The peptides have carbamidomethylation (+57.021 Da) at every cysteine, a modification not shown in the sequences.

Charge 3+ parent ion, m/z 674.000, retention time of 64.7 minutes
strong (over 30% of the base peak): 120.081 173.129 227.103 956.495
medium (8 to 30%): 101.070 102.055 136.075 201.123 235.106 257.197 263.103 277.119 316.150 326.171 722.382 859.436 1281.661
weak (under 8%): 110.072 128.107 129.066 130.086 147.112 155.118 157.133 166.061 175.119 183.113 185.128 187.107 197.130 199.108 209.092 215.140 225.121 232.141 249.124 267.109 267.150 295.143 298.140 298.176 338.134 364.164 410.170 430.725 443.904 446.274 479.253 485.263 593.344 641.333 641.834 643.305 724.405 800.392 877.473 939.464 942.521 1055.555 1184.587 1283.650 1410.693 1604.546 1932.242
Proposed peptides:
1) TVDFFEPEVPHEFTIGR (secure)
Modified residues: none
Chemical formula: C94H134N22O28
Calculated monoisotopic mass: 2018.9738 Da
Matched intensity: 84%
Backbone bonds with an ion: 12 of 16
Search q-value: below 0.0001
Protein: Phenylalanine--tRNA ligase beta subunit (pheT, A0A0B7GSH2)
Position in protein: 386-402
Measured neutral mass: 2018.978 Da
Peak identities:
  175.119 y1
  232.141 y2
  446.274 y4
  593.344 y5
  722.382 y6
  859.436 y7
  956.495 y8
  1055.555 y9
  1281.661 y11
  641.333 y11++
  1410.693 y12
  201.123 b2
  316.150 b3
  939.464 y8-NH3
  183.113 b2-H2O
  298.140 b3-H2O
  173.129 a2
  197.130 internal VP
  199.108 internal EP-CO
  209.092 internal EP-H2O
  215.140 internal TI
  227.103 internal EP
  235.106 internal DF-CO
  249.124 internal FT
  263.103 internal DF
  267.109 internal HE
  267.150 internal FF-CO
  277.119 internal FE
  295.143 internal FF
  326.171 internal PEV
  364.164 internal PHE
  410.170 internal DFF
  102.055 imm. E
  110.072 imm. H
  120.081 imm. F

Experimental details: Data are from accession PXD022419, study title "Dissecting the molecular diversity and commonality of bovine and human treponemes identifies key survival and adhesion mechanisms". Experimental condition: material: cell pellet. Digestion protease: trypsin. The peptides were measured on Q Exactive.